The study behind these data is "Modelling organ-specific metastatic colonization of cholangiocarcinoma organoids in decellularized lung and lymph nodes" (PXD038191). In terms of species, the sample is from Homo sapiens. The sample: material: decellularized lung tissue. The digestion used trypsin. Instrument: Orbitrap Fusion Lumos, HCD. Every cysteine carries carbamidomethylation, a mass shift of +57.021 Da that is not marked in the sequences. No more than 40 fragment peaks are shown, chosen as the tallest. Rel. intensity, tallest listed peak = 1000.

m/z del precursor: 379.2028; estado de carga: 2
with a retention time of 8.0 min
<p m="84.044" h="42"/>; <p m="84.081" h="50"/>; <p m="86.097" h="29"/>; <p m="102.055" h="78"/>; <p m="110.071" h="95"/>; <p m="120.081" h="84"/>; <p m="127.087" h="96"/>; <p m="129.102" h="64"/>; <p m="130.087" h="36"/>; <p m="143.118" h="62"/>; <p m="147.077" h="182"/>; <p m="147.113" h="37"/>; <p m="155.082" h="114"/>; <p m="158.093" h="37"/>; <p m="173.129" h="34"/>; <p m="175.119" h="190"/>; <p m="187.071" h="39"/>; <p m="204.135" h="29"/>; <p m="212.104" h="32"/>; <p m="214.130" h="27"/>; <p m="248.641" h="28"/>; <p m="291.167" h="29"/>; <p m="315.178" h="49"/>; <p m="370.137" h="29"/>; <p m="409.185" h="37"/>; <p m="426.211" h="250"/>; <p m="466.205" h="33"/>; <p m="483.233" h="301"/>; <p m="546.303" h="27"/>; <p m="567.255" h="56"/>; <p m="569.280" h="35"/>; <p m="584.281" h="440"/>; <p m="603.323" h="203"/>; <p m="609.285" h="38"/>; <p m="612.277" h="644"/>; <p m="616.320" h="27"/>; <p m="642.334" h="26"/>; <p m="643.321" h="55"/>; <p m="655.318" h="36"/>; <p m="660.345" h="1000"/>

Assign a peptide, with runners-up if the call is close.
PGGGNTVR - confident, 98%

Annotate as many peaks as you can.
127.09 (a2), 155.08 (b2), 158.09 (y1-17), 175.12 (y1), 212.10 (b3), 466.21 (b6-18), 546.30 (y5), 603.32 (y6), 642.33 (y7-18), 643.32 (y7-17), 660.35 (y7)

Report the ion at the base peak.
Ion y7 is the peak at m/z 660.345: the last 7 residues (GGGNTVR), charge 1+.

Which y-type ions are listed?
y1, y5, y6 and y7.

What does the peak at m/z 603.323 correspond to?
The signal at m/z 603.323 corresponds to y6, namely the last 6 residues (GGNTVR), charge 1+.

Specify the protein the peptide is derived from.
Growth/differentiation factor 10 (GDF10, P55107), residues 93 to 100.